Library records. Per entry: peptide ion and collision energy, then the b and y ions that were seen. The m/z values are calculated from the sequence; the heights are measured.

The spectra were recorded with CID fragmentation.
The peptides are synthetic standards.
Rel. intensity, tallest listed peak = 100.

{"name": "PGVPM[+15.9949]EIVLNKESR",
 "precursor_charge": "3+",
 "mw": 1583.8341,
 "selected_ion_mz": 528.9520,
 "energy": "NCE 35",
 "mass_to_charge": [155.081,254.150,260.148,262.151,317.169,373.711,391.194,423.246,479.788,498.238,519.289,544.309,617.827,627.281,633.331,662.352,666.353,715.887,740.365,744.398,746.416,839.433,845.484,952.517],
 "relInt": [5,10,2,11,2,6,4,3,5,8,9,1,2,5,7,14,100,8,5,19,6,6,4,2],
 "ann": ["b2+","b3+","y4++","y2+","y5++","y6++","y3+","y7++","y8++","b5+","y4+","y9++","y10++","b6+","y5+","b12++","y11++","y12++","b7+","y13++","y6+","b8+","y7+","b9+"]}

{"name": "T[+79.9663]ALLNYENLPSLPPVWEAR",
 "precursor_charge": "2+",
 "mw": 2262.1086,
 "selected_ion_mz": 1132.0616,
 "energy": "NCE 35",
 "mass_to_charge": [561.278,660.346,754.399,757.399,835.930,854.452,885.375,949.494,967.536,999.418,1006.036,1041.555,1054.568,1112.502,1151.621,1264.705,1296.587,1378.748,1409.671,1507.790,1670.854,1784.897],
 "relInt": [6,1,1,4,2,100,3,4,5,2,2,1,2,9,61,3,1,3,14,3,2,2],
 "ann": ["y4+","y5+","y13++","y6+","y14++","y7+","b7+","y16++","y8+","b8+","y17++","y18++","y9+","b9+","y10+","y11+","b11+","y12+","b12+","y13+","y14+","y15+"]}

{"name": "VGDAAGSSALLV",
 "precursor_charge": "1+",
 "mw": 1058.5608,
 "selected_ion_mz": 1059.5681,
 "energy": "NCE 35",
 "mass_to_charge": [414.198,558.252,645.284,646.377,716.321,717.414,788.451,829.405,942.489,960.500],
 "relInt": [1,4,3,3,13,4,26,49,100,2],
 "ann": ["b5+","b7+","b8+","y7+","b9+","y8+","y9+","b10+","b11+","y11+"]}

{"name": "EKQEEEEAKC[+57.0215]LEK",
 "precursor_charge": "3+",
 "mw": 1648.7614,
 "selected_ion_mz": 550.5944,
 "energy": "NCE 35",
 "mass_to_charge": [195.123,258.145,275.139,276.155,339.186,374.705,386.203,387.169,389.239,439.226,451.691,487.209,503.747,515.246,568.269,631.272,632.790,644.289,677.365,687.814,696.819,748.402,752.335,760.867,773.331,877.445,902.374,973.411,1006.487,1135.530],
 "relInt": [4,10,66,10,11,61,12,7,8,30,2,12,34,22,27,3,46,8,27,100,74,21,31,11,6,5,4,2,2,1],
 "ann": ["y3++","b2+","y4++","y2+","y5++","y6++","b3+","b6++","y3+","y7++","b7++","b8++","y8++","b4+","y9++","b10++","y10++","b5+","y5+","b11++","y11++","y6+","b12++","y12++","b6+","y7+","b7+","b8+","y8+","y9+"]}

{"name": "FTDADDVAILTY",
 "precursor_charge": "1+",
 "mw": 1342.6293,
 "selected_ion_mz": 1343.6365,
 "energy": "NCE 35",
 "mass_to_charge": [435.187,550.214,580.334,665.241,679.403,764.310,835.347,948.431,1061.515,1162.563],
 "relInt": [2,12,2,10,3,19,26,100,69,57],
 "ann": ["b4+","b5+","y5+","b6+","y6+","b7+","b8+","b9+","b10+","b11+"]}